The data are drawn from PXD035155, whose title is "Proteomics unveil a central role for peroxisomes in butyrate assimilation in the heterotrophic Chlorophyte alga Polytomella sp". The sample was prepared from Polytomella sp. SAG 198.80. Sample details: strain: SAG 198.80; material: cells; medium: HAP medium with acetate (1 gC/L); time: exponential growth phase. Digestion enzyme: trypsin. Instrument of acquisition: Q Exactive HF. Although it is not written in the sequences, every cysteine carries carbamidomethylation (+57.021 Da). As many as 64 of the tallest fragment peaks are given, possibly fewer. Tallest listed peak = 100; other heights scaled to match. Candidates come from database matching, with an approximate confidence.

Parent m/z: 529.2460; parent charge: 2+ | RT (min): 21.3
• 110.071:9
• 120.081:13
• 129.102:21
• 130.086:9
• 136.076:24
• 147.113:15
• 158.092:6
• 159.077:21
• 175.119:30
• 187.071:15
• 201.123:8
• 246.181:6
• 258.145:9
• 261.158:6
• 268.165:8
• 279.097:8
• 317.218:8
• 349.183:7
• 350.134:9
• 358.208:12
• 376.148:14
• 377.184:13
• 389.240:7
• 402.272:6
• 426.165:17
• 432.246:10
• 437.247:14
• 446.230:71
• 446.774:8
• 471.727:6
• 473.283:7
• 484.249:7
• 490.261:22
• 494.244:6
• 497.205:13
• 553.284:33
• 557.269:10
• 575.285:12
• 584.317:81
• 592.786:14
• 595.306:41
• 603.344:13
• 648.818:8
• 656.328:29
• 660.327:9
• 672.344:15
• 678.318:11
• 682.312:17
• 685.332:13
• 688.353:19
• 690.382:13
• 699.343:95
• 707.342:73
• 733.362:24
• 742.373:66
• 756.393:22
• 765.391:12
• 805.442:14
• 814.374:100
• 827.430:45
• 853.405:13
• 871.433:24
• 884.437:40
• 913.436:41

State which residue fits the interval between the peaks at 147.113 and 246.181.
That is a gap of 99.068, so it matches valine (V) (residue mass 99.068).

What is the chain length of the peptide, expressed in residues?
Peptide length = 9 residues.

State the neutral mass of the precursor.
Applying (m/z − 1.00728) × 2 yields 1056.477 Da.

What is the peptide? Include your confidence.
DAEFYDAVK
Match confidence: 0.99
Also possible: none

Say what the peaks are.
742.373 [y6], 595.306 [y5], 136.076 [imm. Y], 159.077 [a2], 129.102 [y1-H2O], 187.071 [b2], 147.113 [y1], 120.081 [imm. F], 853.405 [y7-H2O], 432.246 [y4], 130.086 [y1-NH3], 317.218 [y3], 471.727 [y8 2+], 246.181 [y2]

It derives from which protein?
Probable methylthioribulose-1-phosphate dehydratase (PPAR00522_LOCUS7023, A0A7S0YHE9, Polytomella parva), residues 306 to 314.

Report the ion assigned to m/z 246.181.
The ion y2 gives the peak at m/z 246.181; it corresponds to the last 2 residues (VK), charge 1+.